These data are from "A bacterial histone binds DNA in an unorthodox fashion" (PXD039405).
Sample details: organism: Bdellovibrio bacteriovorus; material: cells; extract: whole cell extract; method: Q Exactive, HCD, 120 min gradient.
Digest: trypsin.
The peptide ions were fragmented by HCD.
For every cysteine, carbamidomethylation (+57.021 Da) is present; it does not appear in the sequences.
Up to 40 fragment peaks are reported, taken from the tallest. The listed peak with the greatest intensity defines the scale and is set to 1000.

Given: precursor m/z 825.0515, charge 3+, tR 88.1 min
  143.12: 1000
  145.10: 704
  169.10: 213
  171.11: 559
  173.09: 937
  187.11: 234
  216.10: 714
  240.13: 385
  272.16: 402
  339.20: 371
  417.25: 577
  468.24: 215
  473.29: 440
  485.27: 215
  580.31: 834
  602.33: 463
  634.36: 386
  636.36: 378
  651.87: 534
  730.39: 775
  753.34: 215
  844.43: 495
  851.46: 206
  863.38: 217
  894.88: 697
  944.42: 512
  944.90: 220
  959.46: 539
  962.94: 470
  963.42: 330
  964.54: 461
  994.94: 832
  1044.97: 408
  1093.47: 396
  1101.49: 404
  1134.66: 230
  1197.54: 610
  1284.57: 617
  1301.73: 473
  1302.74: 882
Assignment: GLTNVTVGYHM[Oxidation]SPEM[Dioxidation]EVYGNVK
Conf.: possible
Measured neutral mass: 2472.133 Da
Interpreted peaks:
417.25 y4
580.31 y5
1197.54 y10
1284.57 y11
894.88 y15++
944.42 y16++
994.94 y17++
1101.49 y19++
171.11 b2
272.16 b3
485.27 b5
962.94 y17-CH4SO++
468.24 b5-NH3
143.12 a2